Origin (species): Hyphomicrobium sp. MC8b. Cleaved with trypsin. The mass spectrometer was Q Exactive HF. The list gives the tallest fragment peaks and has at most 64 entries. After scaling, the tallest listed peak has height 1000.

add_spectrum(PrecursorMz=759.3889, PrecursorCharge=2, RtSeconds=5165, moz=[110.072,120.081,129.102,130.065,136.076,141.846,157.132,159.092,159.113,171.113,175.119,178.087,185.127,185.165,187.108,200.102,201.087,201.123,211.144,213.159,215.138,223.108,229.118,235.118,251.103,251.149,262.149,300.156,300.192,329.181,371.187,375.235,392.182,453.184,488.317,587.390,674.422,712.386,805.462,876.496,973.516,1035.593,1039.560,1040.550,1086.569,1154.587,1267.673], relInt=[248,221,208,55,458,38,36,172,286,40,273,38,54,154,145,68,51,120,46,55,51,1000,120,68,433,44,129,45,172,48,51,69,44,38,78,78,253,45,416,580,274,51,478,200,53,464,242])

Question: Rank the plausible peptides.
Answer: SYLDYAMSVIISR
Reliability: 99%

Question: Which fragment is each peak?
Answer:
- immonium Y, 136.076
- internal SV-CO, 159.113
- y1, 175.119
- internal VI-CO, 185.165
- internal SV, 187.108
- internal IS, 201.123
- internal VI, 213.159
- a2, 223.108
- internal LD, 229.118
- b2, 251.103
- y2, 262.149
- internal SVI, 300.192
- y3, 375.235
- internal YLD, 392.182
- internal YAMS, 453.184
- y4, 488.317
- y5, 587.390
- y6, 674.422
- y7, 805.462
- y8, 876.496
- y9, 1039.560
- y10, 1154.587
- y11, 1267.673

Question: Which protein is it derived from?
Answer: DNA gyrase subunit A (gyrA, A0A1I7N2R8, Hyphomicrobium facile), residues 30 to 42; it is shared, with other genes numbering 1.